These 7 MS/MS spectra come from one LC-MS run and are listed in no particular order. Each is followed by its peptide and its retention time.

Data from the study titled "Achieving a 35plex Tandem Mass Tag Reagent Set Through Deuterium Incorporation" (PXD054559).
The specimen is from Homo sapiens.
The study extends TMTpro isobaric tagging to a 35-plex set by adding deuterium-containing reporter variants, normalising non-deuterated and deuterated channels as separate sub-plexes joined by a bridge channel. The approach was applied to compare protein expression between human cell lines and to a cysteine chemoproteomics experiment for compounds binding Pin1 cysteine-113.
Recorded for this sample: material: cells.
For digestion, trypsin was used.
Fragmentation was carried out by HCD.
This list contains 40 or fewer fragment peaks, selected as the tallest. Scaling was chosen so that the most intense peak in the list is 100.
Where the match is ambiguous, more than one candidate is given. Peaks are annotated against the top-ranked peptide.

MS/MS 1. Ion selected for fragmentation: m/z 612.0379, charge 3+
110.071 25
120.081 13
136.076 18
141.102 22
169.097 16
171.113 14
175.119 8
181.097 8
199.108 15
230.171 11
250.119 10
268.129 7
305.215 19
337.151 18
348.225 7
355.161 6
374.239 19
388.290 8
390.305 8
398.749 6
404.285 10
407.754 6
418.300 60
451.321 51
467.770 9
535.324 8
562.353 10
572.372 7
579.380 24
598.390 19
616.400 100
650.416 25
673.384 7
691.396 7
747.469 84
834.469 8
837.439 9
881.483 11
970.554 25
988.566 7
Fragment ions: 616.40: b3, 747.47: y4, 418.30: b1, 451.32: y1, 970.55: b7-H2O, 650.42: y3, 579.38: y2, 141.10: internal PA-CO, 374.24: y4^2, 305.22: cleaved tag, 598.39: b3-H2O, 169.10: internal PA, 199.11: internal PT, 171.11: internal PT-CO, 562.35: y2-NH3, 390.31: a1, 181.10: internal PT-H2O, 988.57: b7
Ranked matches:
1) (+304.21)-LPTPTSSVPAQK(+304.21): near certain
tR = 44.6 min

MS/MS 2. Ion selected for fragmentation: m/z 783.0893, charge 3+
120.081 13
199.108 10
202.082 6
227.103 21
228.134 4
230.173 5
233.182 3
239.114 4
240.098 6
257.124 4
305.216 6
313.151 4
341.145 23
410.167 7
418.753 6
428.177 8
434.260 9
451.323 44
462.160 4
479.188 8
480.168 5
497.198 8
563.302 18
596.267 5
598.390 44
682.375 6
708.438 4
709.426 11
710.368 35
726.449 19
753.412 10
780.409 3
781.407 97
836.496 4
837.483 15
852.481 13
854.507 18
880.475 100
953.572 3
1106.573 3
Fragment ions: 880.48: b5, 781.41: b4, 451.32: y1, 598.39: y2, 710.37: b3, 341.15: internal PEN, 227.10: internal PE, 726.45: y3, 563.30: b2, 854.51: y4, 837.48: y4-NH3, 120.08: imm(F), 852.48: a5, 709.43: y3-NH3, 753.41: a4, 199.11: internal PE-CO, 434.26: b1, 428.18: internal PENS, 682.38: a3, 305.22: cleaved tag, 202.08: internal NS, 836.50: y4-H2O, 257.12: internal QQ, 228.13: internal VQ, 708.44: y3-H2O, 953.57: y5, 1106.57: b7
Ranked matches:
1) (+304.21)-EEFAVPENSSVQQFK(+304.21): near certain
tR = 58.6 min

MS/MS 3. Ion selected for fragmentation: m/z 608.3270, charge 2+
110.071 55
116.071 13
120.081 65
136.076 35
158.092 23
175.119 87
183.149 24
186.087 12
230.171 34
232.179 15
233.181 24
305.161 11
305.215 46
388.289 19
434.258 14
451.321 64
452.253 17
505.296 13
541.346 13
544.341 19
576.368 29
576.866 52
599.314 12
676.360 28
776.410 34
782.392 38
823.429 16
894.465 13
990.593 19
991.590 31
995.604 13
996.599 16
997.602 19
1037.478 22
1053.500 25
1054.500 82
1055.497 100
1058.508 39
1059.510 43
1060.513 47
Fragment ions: 175.12: y1, 120.08: imm(F), 305.22: cleaved tag, 782.39: y7, 676.36: b4, 158.09: y1-NH3, 823.43: b5, 434.26: b1, 894.47: b6, 305.16: y2-NH3
Ranked matches:
1) (+304.21)-EGQGFAFR: near certain
tR = 29.1 min

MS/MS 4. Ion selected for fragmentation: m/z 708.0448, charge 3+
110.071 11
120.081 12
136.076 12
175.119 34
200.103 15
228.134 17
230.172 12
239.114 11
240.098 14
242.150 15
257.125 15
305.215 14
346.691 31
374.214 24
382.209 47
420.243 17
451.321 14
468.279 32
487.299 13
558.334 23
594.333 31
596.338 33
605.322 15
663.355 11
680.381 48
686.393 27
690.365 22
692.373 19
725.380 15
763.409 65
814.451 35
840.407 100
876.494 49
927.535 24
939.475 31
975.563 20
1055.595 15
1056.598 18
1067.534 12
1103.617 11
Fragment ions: 840.41: b4, 814.45: y7, 175.12: y1, 596.34: b2, 468.28: b1, 939.48: b5, 686.39: y6, 927.54: y8, 374.21: y3, 558.33: y5, 1056.60: y9+i, 228.13: internal VQ, 200.10: internal QA, 242.15: internal QL, 1055.60: y9, 725.38: b3, 257.13: internal QQ, 305.22: cleaved tag, 487.30: y4, 136.08: imm(Y), 1067.53: b6
Ranked matches:
1) (+304.21)-YQEDVQQLQQALAQR: near certain
tR = 66.5 min

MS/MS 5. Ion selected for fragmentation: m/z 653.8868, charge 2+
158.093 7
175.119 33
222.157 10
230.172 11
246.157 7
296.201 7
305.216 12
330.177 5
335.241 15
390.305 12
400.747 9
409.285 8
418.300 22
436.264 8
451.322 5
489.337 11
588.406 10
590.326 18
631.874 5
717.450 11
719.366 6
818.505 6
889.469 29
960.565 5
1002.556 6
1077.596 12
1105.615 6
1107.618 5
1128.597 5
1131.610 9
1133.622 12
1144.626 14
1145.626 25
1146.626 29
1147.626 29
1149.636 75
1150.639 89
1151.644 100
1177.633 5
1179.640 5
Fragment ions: 175.12: y1, 889.47: y9, 418.30: b1, 590.33: y6, 390.31: a1, 305.22: cleaved tag, 489.34: b2, 717.45: b4, 588.41: b3, 246.16: y2, 158.09: y1-NH3, 818.51: b5, 719.37: y7, 960.57: b7, 330.18: y3-NH3
Ranked matches:
1) (+304.21)-IAVETAATAR: near certain
tR = 25.7 min

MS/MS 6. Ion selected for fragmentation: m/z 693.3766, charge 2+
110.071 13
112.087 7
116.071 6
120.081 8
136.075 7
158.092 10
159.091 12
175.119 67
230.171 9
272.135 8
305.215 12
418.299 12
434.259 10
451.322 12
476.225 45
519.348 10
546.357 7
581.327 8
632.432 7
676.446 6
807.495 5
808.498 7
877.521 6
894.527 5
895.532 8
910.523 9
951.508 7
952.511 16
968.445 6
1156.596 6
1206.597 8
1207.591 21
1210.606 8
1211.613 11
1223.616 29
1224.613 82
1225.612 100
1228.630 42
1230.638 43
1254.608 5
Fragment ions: 175.12: y1, 476.23: y3, 159.09: imm(W), 418.30: b1, 305.22: cleaved tag, 1211.61: b7, 158.09: y1-NH3, 519.35: b2, 910.52: b5, 272.14: y2-H2O, 112.09: imm(R-NH3), 136.08: imm(Y), 632.43: b3, 968.45: y7
Ranked matches:
1) (+304.21)-LTIYDWDR: near certain
tR = 63.4 min

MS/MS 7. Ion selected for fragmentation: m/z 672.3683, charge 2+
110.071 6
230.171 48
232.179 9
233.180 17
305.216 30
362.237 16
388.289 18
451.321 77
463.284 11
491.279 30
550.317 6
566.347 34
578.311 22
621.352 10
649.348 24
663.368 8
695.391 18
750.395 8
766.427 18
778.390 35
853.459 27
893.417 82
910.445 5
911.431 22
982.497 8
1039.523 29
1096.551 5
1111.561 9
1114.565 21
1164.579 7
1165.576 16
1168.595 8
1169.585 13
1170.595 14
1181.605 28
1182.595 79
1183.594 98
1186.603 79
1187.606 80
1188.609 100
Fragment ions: 893.42: b6, 451.32: y1, 778.39: b5, 566.35: y2, 305.22: cleaved tag, 491.28: b2, 853.46: y5, 649.35: b4, 578.31: b3, 695.39: y3, 766.43: y4, 362.24: b1, 463.28: a2, 621.35: a4, 750.40: a5, 663.37: precursor-H2O^2, 982.50: y6, 550.32: a3
Ranked matches:
1) (+304.21)-GESAEDK(+304.21): near certain
tR = 11.5 min